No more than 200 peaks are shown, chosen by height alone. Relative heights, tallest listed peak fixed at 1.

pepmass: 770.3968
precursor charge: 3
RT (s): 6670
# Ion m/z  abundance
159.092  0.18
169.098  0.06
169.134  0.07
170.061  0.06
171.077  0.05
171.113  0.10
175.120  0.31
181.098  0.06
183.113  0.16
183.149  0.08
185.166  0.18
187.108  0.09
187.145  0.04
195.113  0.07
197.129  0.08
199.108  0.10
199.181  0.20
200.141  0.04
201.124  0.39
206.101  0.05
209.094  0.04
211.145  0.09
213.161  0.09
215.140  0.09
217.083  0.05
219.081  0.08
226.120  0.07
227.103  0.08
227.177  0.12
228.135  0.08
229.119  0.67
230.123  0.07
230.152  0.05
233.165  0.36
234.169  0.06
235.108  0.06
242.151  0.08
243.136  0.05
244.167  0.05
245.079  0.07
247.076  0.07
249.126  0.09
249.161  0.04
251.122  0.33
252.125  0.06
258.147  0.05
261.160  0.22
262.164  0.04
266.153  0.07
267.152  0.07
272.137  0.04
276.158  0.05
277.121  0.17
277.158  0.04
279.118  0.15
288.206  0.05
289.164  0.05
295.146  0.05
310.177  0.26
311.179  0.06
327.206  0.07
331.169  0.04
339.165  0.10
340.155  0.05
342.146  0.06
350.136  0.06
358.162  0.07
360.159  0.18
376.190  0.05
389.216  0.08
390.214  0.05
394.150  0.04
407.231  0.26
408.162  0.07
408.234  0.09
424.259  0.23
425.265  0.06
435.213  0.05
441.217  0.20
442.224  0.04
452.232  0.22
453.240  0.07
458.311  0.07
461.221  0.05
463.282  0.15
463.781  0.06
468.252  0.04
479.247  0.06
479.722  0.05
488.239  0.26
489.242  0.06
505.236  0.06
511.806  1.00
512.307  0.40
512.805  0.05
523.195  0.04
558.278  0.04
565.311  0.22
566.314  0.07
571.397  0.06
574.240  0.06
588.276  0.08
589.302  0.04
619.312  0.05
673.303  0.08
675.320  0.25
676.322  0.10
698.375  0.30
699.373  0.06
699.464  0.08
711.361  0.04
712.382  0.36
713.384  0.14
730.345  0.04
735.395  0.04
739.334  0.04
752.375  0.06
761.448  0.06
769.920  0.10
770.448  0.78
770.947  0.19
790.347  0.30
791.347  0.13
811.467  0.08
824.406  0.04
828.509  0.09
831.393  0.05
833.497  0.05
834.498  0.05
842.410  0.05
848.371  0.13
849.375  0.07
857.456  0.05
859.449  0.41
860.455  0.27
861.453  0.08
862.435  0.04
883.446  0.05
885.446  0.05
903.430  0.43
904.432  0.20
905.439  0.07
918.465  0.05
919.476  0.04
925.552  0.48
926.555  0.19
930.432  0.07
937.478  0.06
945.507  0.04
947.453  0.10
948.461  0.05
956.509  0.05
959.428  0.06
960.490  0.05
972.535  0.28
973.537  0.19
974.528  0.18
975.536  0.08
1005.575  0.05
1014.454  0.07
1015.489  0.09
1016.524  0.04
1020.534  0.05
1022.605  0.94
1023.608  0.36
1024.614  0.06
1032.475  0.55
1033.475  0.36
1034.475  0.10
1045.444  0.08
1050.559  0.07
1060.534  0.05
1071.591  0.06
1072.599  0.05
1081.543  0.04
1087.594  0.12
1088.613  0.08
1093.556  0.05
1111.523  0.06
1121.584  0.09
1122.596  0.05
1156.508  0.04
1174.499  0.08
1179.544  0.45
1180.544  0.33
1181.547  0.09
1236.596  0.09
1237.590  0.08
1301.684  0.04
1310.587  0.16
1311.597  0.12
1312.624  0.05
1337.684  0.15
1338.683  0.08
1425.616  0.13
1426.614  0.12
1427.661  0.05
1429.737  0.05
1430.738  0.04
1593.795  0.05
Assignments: 175.120 y1 +R, 288.206 y2 +L, 458.311 y4 +AV, 571.397 y5 +I, 699.464 y6 +Q, 828.509 y7 +E, 925.552 y8 +P, 463.282 y8(2+), 1022.605 y9 +P, 511.806 y9(2+), 213.161 b2 +VL, 558.278 b5 +DTE, 673.303 b6 +D, 930.432 b8 +WA, 1045.444 b9 +D, 1174.499 b10 +E, 811.467 y7-NH3, 1005.575 y9-NH3, 310.177 b3-H2O, 185.166 a2, 340.155 internal DEL-H2O, 358.162 internal DEL, 468.252 internal PEQI, 159.092 immonium W, 311.179 b3-H2O isotope, 463.781 y8(2+) isotope, 512.307 y9(2+) isotope, 512.805 y9(2+) 2nd isotope, 926.555 y8 isotope, 1023.608 y9 isotope, 1024.614 y9 2nd isotope
Assignment: VLDTEDWADELPPEQIAVLR (99%)
Error: +4.3 ppm
Bonds covered: 14 of 19
Protein match: Troponin C (733030, Q1HPK1)
Position in protein: 2-21
Residues whose order the peaks leave open: V1-L2, D3-E5, W7-A8, A17-V18
Further peaks fit a co-eluting peptide: LDMFELDSFMYK (2+, m/z 769.85): 229.119 b2, 360.159 b3, 441.217 y3, 675.320 y5, 790.347 y6, 903.430 y7, 1032.475 y8, 1179.544 y9, 1310.587 y10, 1425.616 y11

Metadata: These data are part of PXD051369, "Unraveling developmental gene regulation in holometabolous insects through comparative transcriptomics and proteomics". The sample was prepared from Bombyx mori. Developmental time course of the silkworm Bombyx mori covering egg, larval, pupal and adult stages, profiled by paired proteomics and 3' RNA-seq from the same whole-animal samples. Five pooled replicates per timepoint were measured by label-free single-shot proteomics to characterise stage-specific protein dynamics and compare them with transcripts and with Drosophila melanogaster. Experimental condition: material: whole animal; time: pupa, day 3 post-pupation; stage: pupa. Proteins were subjected to digestion with trypsin. Run on Orbitrap Exploris 480, fragmented with HCD.